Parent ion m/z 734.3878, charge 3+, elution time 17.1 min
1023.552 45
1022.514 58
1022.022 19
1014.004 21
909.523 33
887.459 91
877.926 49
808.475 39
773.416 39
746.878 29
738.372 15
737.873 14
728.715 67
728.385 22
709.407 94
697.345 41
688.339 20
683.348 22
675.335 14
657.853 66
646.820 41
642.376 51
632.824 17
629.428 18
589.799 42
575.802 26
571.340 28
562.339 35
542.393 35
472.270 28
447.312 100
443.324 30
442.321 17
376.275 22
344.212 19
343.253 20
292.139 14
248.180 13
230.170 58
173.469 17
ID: (+229.16)-NQVAMNPH(+57.02)NTVFDAK(+229.16), probability 0.75; else other, probability 0.25
Precursor neutral mass: 2200.142 Da
Peak identities:
376.275 y1
447.312 y2
562.339 y3
709.407 y4
808.475 y5
909.523 y6
657.853 y9(2+)
344.212 b1
472.270 b2
571.340 b3
642.376 b4
773.416 b5
887.459 b6
589.799 b8(2+)
646.820 b9(2+)
697.345 b10(2+)
746.878 b11(2+)
877.926 b13(2+)
688.339 b10-H2O(2+)
737.873 b11-H2O(2+)
738.372 b11-NH3(2+)
728.385 parent-H2O(3+)
728.715 parent-NH3(3+)
292.139 int(PH(+57.02))
230.170 whole tag

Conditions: The sample derives from Thermochaetoides thermophila. Conditions of this sample: strain: CGMCC 3.17990; material: mycelium; medium: CCM medium; time: 3 days growth; temperature: 30, 50 and 55 °C mixed in one TMT set; fraction: 7. Proteins were digested with trypsin. Setup: Q Exactive Plus, HCD.